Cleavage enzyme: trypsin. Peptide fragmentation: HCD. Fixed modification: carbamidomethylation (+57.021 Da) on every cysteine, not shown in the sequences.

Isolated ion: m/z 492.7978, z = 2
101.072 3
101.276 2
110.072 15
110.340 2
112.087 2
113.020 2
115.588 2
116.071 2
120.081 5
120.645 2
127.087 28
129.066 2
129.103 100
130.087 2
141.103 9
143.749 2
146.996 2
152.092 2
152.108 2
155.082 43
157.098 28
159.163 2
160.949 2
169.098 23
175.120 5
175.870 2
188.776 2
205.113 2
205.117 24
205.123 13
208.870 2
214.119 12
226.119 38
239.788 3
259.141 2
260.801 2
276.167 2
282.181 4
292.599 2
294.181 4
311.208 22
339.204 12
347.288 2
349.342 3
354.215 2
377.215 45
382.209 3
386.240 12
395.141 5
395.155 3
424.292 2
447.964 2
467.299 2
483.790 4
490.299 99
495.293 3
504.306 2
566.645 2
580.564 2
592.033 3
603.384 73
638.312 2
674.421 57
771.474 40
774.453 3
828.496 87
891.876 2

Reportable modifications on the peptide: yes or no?
Nope.

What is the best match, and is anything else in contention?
{"GVGPALITTR": "99%"}

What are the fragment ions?
imm. R-NH3 (112.087); int. GP-CO (127.087); a2 (129.103); int. PA-CO (141.103); int. GP (155.082); b2 (157.098); int. PA (169.098); y1 (175.120); b3 (214.119); int. GPA (226.119); y2-NH3 (259.141); y2 (276.167); int. PAL (282.181); int. GPAL (339.204); a5 (354.215); y3 (377.215); b5 (382.209); y7++ (386.240); a6 (467.299); p-H2O++ (483.790); y4 (490.299); b6 (495.293); y5 (603.384); y6 (674.421); y7 (771.474); y8 (828.496)